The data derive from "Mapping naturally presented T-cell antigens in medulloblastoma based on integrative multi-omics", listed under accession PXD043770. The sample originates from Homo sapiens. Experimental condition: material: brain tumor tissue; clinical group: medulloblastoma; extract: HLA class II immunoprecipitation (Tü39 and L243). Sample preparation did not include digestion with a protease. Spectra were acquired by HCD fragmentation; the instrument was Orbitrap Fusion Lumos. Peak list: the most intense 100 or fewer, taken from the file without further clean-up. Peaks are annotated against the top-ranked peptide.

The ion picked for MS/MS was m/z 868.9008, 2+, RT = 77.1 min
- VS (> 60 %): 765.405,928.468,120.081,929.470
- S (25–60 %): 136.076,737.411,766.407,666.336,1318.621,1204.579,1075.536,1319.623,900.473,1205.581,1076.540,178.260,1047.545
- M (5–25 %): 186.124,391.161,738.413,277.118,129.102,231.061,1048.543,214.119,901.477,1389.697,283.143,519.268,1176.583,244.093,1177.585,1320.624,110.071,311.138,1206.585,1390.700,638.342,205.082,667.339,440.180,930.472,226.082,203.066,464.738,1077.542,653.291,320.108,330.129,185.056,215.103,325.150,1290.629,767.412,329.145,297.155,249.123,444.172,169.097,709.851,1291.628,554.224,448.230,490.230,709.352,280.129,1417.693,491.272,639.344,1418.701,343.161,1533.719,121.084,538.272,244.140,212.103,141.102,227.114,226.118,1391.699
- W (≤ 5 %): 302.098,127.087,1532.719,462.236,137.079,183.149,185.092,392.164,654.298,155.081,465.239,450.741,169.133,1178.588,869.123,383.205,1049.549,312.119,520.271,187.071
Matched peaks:
ion	m/z
y2+ +DA	205.08
y3+ +D	320.11
b2+ +SR	244.14
b4+ +GF	448.23
b5+ +A	519.27
b6+ +F	666.34
b7+ +V	765.41
b7++	383.21
b8+ +Y	928.47
b8++	464.74
b9+ +F	1075.54
b9++	538.27
b10+ +E	1204.58
b11+ +N	1318.62
b12+ +V	1417.69
b12++	709.35
b13+ +D	1532.72
y2-H2O+	187.07
y3-H2O+	302.10
b2-NH3+	227.11
a5+	491.27
a6+	638.34
a7+	737.41
a8+	900.47
a9+	1047.55
a10+	1176.58
a11+	1290.63
a12+	1389.70
internal NV-CO	186.12
internal DD-CO	203.07
internal NV	214.12
internal VD	215.10
internal EN-H2O	226.08
internal DD	231.06
internal EN	244.09
internal FE-CO	249.12
internal FE	277.12
internal YF-CO	283.14
internal YF	311.14
internal ENV-H2O	325.15
internal NVD	329.15
internal VDD	330.13
internal ENV	343.16
internal FEN	391.16
internal YFE	440.18
internal NVDD	444.17
internal FENV	490.23
internal YFEN	554.22
immonium F	120.08
immonium Y	136.08
immonium F isotope	121.08
immonium Y isotope	137.08
internal FEN isotope	392.16
b8++ isotope	465.24
b5+ isotope	520.27
a6+ isotope	639.34
b6+ isotope	667.34
b12++ isotope	709.85
a7+ isotope	738.41
b7+ isotope	766.41
b7+ 2nd isotope	767.41
a8+ isotope	901.48
b8+ isotope	929.47
b8+ 2nd isotope	930.47
a9+ isotope	1048.54
a9+ 2nd isotope	1049.55
b9+ isotope	1076.54
b9+ 2nd isotope	1077.54
a10+ isotope	1177.59
a10+ 2nd isotope	1178.59
b10+ isotope	1205.58
b10+ 2nd isotope	1206.59
a11+ isotope	1291.63
b11+ isotope	1319.62
b11+ 2nd isotope	1320.62
a12+ isotope	1390.70
a12+ 2nd isotope	1391.70
b12+ isotope	1418.70
b13+ isotope	1533.72
Best hit: SRGFAFVYFENVDDA
Est. probability: 0.99
Error: +1.6 ppm
Cleavages seen: 11 of 14
From protein: Transformer-2 protein homolog beta (TRA2B, P62995)
Observed mass: 1735.787 Da
Residues whose order the peaks leave open: S1-R2, G3-F4, D14-A15